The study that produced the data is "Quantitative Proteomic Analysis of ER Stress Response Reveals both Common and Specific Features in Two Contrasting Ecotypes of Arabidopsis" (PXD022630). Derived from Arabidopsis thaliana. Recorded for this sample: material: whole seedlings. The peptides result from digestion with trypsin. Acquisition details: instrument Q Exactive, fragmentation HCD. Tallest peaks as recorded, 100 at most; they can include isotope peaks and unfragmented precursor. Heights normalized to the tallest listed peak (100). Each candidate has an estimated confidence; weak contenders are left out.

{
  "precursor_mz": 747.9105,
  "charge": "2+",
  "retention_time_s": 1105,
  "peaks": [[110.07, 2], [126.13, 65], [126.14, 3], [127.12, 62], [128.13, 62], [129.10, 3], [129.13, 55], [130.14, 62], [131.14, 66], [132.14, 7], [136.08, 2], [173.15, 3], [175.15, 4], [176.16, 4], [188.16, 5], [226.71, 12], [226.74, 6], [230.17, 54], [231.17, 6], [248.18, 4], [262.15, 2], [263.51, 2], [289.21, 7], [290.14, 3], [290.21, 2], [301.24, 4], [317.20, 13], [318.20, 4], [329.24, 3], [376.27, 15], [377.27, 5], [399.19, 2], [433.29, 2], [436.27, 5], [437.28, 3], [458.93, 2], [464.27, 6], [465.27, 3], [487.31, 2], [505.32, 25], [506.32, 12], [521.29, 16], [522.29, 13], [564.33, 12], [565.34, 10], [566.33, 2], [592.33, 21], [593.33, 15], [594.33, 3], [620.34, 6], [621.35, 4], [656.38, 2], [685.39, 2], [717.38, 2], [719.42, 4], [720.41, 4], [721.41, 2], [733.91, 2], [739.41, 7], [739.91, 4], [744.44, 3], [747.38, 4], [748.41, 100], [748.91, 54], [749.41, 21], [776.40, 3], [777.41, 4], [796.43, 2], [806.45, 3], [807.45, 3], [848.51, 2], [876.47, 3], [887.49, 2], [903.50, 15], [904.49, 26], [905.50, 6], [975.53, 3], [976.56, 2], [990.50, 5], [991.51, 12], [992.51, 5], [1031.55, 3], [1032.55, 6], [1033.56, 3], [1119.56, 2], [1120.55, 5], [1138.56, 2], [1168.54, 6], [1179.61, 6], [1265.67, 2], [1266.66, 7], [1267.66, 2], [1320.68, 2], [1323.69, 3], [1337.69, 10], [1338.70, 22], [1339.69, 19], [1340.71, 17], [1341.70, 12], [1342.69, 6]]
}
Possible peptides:
1) [+229.1629]-SFGAPSVDEK[+229.1629] - 99%
Modified residues: a TMT 6/10/11-plex tag on the N-terminus and a TMT 6/10/11-plex tag on K10 | Share of listed intensity explained: 68% | Backbone bonds with an ion: 9 of 9 | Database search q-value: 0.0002 | Measured neutral mass: 1493.806 Da | Stretches of unproven order: none
Peaks accounted for: 376.27 -> y1, 505.32 -> y2, 620.34 -> y3, 719.42 -> y4, 806.45 -> y5, 903.50 -> y6, 1031.55 -> y8, 317.20 -> b1, 464.27 -> b2, 521.29 -> b3, 592.33 -> b4, 776.40 -> b6, 990.50 -> b8, 1119.56 -> b9, 487.31 -> y2-H2O, 289.21 -> a1, 436.27 -> a2, 564.33 -> a4, 748.41 -> a6, 739.41 -> precursor-NH3++, 399.19 -> internal PSVD, 230.17 -> whole tag, 126.13 -> tag reporter, 127.12 -> tag reporter, 128.13 -> tag reporter, 129.13 -> tag reporter, 130.14 -> tag reporter, 131.14 -> tag reporter, 132.14 -> tag reporter isotope, 231.17 -> whole tag isotope, 290.21 -> a1 isotope, 318.20 -> b1 isotope, 377.27 -> y1 isotope, 465.27 -> b2 isotope, 506.32 -> y2 isotope, 593.33 -> b4 isotope, 594.33 -> b4 2nd isotope, 621.35 -> y3 isotope, 739.91 -> precursor-NH3++ isotope, 749.41 -> a6 isotope, 807.45 -> y5 isotope